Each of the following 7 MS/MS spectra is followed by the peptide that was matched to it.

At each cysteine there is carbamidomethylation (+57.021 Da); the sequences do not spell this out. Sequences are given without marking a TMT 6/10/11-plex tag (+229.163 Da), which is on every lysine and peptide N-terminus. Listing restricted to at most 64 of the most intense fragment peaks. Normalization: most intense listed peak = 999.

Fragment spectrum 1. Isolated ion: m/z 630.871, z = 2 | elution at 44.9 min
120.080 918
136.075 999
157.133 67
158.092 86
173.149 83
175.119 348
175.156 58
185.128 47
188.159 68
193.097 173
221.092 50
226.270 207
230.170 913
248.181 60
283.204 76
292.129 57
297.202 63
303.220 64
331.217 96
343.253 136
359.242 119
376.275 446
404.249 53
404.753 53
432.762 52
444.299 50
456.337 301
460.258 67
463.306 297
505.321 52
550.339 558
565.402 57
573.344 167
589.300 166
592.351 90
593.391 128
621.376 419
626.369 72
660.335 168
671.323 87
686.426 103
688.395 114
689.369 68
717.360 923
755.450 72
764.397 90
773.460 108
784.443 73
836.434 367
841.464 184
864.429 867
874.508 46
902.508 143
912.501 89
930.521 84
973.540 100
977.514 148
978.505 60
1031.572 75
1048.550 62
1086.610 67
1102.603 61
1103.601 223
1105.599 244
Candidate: TLELSEALR (confidence 90%)
Modifications: only the fixed ones
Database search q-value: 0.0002
Protein's organism: Homo sapiens
Measured neutral mass: 1259.727 Da
Residues whose order the peaks leave open: none
Explained peaks:
y1-NH3: 158.092
y1: 175.119
cleaved tag: 230.170
a1: 303.220
b1: 331.217
y3: 359.242
b2: 444.299
b3: 573.344
b4: 686.426
y6: 688.395
b5-H2O: 755.450
b5: 773.460
a6: 874.508
b6: 902.508
y8-H2O: 912.501
y8: 930.521
b7: 973.540
b8: 1086.610

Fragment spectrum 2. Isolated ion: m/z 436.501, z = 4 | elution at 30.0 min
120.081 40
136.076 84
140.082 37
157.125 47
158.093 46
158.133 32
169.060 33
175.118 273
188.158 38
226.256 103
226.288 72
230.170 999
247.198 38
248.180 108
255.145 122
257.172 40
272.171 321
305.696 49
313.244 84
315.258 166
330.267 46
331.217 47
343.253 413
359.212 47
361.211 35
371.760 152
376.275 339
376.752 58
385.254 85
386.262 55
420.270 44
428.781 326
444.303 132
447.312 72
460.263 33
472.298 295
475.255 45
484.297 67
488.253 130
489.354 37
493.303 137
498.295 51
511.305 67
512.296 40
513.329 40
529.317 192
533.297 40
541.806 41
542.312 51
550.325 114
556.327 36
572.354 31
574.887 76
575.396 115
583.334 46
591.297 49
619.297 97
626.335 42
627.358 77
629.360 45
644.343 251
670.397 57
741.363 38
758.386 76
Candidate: IEGDNENKLPR (confidence 99%)
Modifications: only the fixed ones
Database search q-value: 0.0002
Protein's organism: Homo sapiens
Measured neutral mass: 1741.975 Da
Residues whose order the peaks leave open: none
Explained peaks:
y1-NH3: 158.093
y1: 175.118
cleaved tag: 230.170
y2-NH3: 255.145
y2: 272.171
a1: 315.258
b1: 343.253
y4²⁺: 371.760
y3: 385.254
y5-NH3²⁺: 420.270
y5²⁺: 428.781
a2: 444.303
b2: 472.298
y6-H2O²⁺: 484.297
y6²⁺: 493.303
b3-H2O: 511.305
b3: 529.317
y7-NH3²⁺: 541.806
y7-NH3²⁺ iso1: 542.312
y7²⁺: 550.325
b4-H2O: 626.335
b4: 644.343
b5-NH3: 741.363
b5: 758.386

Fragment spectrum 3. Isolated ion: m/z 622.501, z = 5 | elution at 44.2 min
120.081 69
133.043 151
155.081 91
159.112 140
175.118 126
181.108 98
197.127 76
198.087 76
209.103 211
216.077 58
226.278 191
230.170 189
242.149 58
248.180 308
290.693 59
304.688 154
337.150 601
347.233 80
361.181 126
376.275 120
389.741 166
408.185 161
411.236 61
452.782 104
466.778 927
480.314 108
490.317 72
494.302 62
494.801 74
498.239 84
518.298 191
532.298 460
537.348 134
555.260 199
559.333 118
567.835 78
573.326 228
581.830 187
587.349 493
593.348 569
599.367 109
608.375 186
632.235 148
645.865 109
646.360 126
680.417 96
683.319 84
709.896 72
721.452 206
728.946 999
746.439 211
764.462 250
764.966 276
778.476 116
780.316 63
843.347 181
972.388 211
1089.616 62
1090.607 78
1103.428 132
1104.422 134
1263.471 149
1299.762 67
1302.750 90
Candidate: IHQIGPGMVQQIQSVCMECQGHGER (confidence 99%)
Modifications: only the fixed ones
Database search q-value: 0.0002
Protein's organism: Homo sapiens
Measured neutral mass: 3107.469 Da
Residues whose order the peaks leave open: I1-H2, P6-G7, I12-V15, G23-E24
Explained peaks:
immonium C(cam): 133.043
y1: 175.118
cleaved tag: 230.170
b3²⁺: 304.688
y3: 361.181
b5²⁺: 389.741
b7²⁺: 466.778
b2: 480.314
y4: 498.239
b8²⁺: 532.298
y5: 555.260
b9-NH3²⁺: 573.326
b9²⁺: 581.830
b3: 608.375
y10²⁺: 632.235
b10²⁺: 645.865
y6: 683.319
b11²⁺: 709.896
b4: 721.452
b5: 778.476
y13-H2O²⁺: 780.316
y7: 843.347
y8: 972.388
y9: 1103.428
y9 iso1: 1104.422
y10: 1263.471

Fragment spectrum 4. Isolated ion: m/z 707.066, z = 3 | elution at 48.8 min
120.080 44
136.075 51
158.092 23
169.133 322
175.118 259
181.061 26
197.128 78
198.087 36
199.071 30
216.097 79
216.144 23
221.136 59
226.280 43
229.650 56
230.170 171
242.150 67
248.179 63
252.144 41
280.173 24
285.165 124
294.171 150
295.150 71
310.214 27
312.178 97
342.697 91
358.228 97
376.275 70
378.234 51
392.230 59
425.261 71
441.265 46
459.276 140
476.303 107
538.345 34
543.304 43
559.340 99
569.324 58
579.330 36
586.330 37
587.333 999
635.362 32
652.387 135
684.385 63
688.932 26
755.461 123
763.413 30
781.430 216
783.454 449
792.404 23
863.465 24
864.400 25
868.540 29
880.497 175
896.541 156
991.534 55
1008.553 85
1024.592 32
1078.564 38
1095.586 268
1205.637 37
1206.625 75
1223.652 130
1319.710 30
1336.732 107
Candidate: QTQPVLQSQVENLLHR (confidence 99%)
Modifications: only the fixed ones
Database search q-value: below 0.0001
Protein's organism: Homo sapiens
Measured neutral mass: 2118.176 Da
Residues whose order the peaks leave open: none
Explained peaks:
y1-NH3: 158.092
PV-CO internal: 169.133
y1: 175.118
PV internal: 197.128
QS-H2O internal: 198.087
QS internal: 216.097
cleaved tag: 230.170
LQ internal: 242.150
y2-NH3: 295.150
PVL internal: 310.214
y2: 312.178
b1: 358.228
y3: 425.261
b2-H2O: 441.265
b2: 459.276
y4: 538.345
a3: 559.340
b3-H2O: 569.324
b3: 587.333
y5-NH3: 635.362
y5: 652.387
b4: 684.385
a5: 755.461
y6-H2O: 763.413
y6: 781.430
b5: 783.454
y7-NH3: 863.465
a6: 868.540
y7: 880.497
b6: 896.541
y8-NH3: 991.534
y8: 1008.553
b7: 1024.592
y9-NH3: 1078.564
y9: 1095.586
y10-H2O: 1205.637
y10-NH3: 1206.625
y10: 1223.652
y11-NH3: 1319.710
y11: 1336.732

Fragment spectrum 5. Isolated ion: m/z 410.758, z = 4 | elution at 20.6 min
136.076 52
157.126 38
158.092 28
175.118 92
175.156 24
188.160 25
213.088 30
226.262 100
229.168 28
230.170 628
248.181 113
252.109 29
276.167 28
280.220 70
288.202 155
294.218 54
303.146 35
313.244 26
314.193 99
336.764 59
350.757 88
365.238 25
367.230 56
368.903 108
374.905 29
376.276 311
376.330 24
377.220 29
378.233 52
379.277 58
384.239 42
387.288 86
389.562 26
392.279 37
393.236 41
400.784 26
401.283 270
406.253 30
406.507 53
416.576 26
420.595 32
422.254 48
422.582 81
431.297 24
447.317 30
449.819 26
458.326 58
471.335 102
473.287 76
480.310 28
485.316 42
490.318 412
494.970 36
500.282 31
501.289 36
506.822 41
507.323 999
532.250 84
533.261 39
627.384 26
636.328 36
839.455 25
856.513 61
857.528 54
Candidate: KLTPDHNK (confidence 99%)
Modifications: only the fixed ones
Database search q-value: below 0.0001
Protein's organism: Homo sapiens
Measured neutral mass: 1639.003 Da
Residues whose order the peaks leave open: none
Explained peaks:
PD internal: 213.088
cleaved tag: 230.170
HN internal: 252.109
b1²⁺: 294.218
y3²⁺: 314.193
b2²⁺: 350.757
y1: 376.276
b6³⁺: 384.239
b3-H2O²⁺: 392.279
b3²⁺: 401.283
precursor-H2O⁴⁺: 406.253
precursor-NH3⁴⁺: 406.507
b7³⁺: 422.254
b4²⁺: 449.819
y2-NH3: 473.287
y2: 490.318
b5²⁺: 507.323
y3: 627.384
y5: 839.455

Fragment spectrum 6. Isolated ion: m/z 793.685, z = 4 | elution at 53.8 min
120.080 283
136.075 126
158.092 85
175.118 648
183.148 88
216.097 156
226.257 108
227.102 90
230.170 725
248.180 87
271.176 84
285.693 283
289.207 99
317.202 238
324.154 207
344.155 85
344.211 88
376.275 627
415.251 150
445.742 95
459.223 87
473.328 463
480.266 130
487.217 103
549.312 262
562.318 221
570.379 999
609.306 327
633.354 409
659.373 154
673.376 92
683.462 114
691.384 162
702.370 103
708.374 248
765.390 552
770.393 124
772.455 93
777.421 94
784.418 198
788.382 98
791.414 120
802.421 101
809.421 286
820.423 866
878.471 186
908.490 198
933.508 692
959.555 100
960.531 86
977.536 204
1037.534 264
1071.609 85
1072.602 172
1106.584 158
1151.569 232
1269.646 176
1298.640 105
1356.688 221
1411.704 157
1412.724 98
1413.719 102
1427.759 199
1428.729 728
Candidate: ATSTTELPPEYLTSPLSQQSQLPPK (confidence 90%)
Modifications: only the fixed ones
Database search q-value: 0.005
Protein's organism: Homo sapiens
Measured neutral mass: 3170.711 Da
Residues whose order the peaks leave open: A1-T5, P8-Q21
Explained peaks:
immonium Y: 136.075
cleaved tag: 230.170
y3²⁺: 285.693
PPE internal: 324.154
SQQ internal: 344.155
y1: 376.275
y2: 473.328
PPEY internal: 487.217
y3: 570.379
b5-H2O: 673.376
y4: 683.462
b5: 691.384
b6: 820.423
b7: 933.508

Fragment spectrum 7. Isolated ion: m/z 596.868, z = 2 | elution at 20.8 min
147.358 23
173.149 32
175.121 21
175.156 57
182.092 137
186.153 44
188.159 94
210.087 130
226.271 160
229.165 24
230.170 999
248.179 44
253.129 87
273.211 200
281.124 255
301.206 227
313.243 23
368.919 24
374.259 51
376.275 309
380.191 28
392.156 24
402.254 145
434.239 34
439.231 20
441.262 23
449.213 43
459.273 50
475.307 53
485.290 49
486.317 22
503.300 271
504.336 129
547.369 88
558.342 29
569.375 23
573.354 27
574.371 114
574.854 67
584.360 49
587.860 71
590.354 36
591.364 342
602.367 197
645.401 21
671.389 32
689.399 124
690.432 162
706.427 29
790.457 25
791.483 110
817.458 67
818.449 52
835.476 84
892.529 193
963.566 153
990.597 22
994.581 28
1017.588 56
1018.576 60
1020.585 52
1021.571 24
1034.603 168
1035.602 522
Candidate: ATTVSQK (confidence 99%)
Modifications: only the fixed ones
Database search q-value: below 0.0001
Protein's organism: Homo sapiens
Measured neutral mass: 1191.721 Da
Residues whose order the peaks leave open: none
Explained peaks:
cleaved tag: 230.170
a1: 273.211
b1: 301.206
a2: 374.259
y1: 376.275
b2: 402.254
a3: 475.307
b3-H2O: 485.290
b3: 503.300
y2: 504.336
y3-H2O: 573.354
a4: 574.371
b4-H2O: 584.360
precursor-H2O²⁺: 587.860
y3: 591.364
b4: 602.367
b5-H2O: 671.389
b5: 689.399
y4: 690.432
y5: 791.483
b6: 817.458
y6: 892.529

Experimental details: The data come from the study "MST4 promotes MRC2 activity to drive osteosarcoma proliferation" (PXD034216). In terms of species, the sample is from Homo sapiens. Recorded for this sample: strain: SaOS-2; material: osteosarcoma cells; tmt mix: MST4 overexpression and empty vector control, three replicates each. Protein digestion was performed with trypsin. The peptide ions were fragmented by HCD; the mass spectrometer was Orbitrap Fusion.